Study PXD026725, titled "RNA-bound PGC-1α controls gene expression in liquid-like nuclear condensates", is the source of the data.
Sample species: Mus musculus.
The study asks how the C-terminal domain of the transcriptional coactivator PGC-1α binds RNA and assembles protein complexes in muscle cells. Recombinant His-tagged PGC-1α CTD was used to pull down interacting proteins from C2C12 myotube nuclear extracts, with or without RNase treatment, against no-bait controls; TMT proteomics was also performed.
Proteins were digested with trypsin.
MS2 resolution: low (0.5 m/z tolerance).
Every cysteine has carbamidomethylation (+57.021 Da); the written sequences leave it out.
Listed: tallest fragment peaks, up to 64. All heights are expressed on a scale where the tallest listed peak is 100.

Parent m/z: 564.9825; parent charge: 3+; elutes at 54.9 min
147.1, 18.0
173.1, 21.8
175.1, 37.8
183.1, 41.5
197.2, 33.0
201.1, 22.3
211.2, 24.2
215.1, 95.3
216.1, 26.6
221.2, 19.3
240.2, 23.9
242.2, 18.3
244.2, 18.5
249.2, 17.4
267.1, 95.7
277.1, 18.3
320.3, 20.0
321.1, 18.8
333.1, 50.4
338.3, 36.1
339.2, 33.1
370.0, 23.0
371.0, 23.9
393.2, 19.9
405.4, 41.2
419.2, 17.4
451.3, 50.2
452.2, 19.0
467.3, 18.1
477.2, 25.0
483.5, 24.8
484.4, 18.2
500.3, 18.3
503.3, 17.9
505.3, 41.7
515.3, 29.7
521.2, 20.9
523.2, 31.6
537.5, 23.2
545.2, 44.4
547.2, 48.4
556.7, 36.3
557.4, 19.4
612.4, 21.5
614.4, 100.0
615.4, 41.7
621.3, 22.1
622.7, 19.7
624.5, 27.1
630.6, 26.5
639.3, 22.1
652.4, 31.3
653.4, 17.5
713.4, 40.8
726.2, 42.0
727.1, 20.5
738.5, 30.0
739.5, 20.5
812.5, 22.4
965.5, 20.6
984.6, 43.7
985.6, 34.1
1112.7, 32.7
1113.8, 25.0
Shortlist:
1) ELPLQKGDVVYIYR: 0.99
PTMs: none; Theoretical neutral mass: 1691.9247 Da; Share of listed intensity explained: 34%; Bonds covered: 9 of 13; Source protein: Sorbin and SH3 domain-containing protein 1 (Sorbs1, Q62417); Residues: 1067-1080; Order taken from the database: E1-L2, P3-Q5, G7-D8
Ion assignments: 614.4 y4 | 215.1 a2 | 451.3 y3 | 984.6 y8 | 726.2 y12(2+) | 615.4 y4+i | 713.4 y5 | 175.1 y1 | 556.7 y9(2+) | 338.3 y2 | 985.6 y8+i | 1112.7 y9 | 1113.8 y9+i | 812.5 y6 | 320.3 y2-H2O | 452.2 y3+i